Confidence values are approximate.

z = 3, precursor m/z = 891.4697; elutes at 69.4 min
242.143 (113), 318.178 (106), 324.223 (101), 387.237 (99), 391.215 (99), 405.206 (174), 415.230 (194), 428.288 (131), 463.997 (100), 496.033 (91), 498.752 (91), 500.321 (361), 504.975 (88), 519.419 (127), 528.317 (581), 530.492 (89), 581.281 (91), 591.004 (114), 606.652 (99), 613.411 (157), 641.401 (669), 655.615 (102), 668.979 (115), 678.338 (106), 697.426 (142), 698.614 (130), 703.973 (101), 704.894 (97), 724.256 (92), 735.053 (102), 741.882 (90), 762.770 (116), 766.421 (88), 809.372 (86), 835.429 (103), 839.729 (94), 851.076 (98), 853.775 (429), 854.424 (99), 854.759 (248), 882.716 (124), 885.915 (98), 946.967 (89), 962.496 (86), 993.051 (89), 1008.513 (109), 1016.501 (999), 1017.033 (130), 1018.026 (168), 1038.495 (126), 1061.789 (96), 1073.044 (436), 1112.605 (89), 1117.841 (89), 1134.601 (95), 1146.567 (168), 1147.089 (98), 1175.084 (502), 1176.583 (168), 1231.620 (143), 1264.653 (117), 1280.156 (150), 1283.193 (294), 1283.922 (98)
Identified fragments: 1016.501 is y19²⁺, 641.401 is b6, 528.317 is b5, 1175.084 is y22²⁺, 1073.044 is y20²⁺, 853.775 is y24³⁺, 500.321 is a5, 415.230 is internal PIGF, 405.206 is y4, 1146.567 is y21²⁺, 1280.156 is y24²⁺, 1231.620 is y23²⁺, 318.178 is y3, 324.223 is b3, 1134.601 is b21²⁺, 809.372 is y7
Best match: IPIGFIPLGETSSLSHTLFAE(+57.02)SGNK
Match confidence: unlikely
Other contenders: IPIGFIPLGETSSLSH(+57.02)TLFAESGNK, unlikely
The fragments leave the site open.
Observed mass: 2671.387 Da

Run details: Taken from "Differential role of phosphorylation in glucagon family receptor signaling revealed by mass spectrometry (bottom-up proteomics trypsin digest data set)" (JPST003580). Source species: Homo sapiens. Recorded for this sample: strain: FreeStyle 293-F; material: cells; treatment: biotinylated GCGR agonist; dose: 1 µM; time: 10 min. Digest: trypsin.